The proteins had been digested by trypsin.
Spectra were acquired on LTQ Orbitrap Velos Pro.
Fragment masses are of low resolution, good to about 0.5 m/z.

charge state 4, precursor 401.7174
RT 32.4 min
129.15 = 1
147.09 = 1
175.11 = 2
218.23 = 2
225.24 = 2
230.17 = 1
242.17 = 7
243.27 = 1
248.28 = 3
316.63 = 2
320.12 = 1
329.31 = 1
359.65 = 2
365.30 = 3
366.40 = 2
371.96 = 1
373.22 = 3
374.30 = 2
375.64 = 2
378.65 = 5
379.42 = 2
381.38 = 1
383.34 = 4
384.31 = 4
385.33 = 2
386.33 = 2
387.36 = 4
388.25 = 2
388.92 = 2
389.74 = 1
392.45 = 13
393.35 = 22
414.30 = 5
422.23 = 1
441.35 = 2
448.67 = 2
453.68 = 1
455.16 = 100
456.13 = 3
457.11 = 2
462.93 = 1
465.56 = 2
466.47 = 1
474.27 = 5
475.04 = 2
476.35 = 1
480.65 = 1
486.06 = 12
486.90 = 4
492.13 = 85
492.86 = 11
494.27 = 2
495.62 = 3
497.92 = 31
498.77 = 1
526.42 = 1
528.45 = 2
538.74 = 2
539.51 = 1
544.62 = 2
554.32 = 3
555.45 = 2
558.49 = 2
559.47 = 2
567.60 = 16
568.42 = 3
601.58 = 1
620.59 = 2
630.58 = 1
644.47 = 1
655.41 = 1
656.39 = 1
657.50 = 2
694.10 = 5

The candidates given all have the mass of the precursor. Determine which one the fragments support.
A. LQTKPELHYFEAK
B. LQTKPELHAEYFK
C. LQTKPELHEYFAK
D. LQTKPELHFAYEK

It is C, LQTKPELHEYFAK. Ion types: b and y; matched: 17 for A, 15 for B, 21 for C and 14 for D.

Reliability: 99%
Identified fragments: 242.17: b2, 365.30: y3, 455.16: y11+++, 497.92: y12+++, 528.45: y4, 567.60: y9++, 620.59: b10++, 657.50: y5, 694.10: b11++